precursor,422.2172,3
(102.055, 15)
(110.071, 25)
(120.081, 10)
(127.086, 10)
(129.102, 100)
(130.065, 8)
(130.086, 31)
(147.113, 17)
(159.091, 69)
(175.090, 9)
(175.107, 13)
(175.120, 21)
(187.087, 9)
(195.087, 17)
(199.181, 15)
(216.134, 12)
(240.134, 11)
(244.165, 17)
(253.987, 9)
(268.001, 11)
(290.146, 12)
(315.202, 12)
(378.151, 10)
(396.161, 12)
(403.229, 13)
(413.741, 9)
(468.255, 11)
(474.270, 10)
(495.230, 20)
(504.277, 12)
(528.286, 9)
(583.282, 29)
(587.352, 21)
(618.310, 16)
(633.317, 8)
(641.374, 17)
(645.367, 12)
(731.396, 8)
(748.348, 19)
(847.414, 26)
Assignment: TTSKVDETLDR
P(correct): 90%
Alternatives: TTSKVDETVER - 10%
Modified residues: none; Calculated mass: 1263.6307 Da; Matched intensity: 20%; Bonds covered: 7 of 10
Matched peaks, taking the likeliest candidate:
847.41 y_7
175.12 y_1
748.35 y_6
102.06 immonium E
403.23 y_3
175.11 a_2
290.15 y_2
504.28 y_4
633.32 y_5

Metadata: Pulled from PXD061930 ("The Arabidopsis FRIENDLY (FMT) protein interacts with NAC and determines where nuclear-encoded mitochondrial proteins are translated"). The sample analysed here came from Arabidopsis thaliana. Sample details: material: seedlings; time: 8 days growth, 6 h biotin labelling; medium: liquid medium; extract: streptavidin-purified biotinylated proteins, on-bead trypsin digest. Proteolytic enzyme: trypsin. MS used: Q Exactive Plus.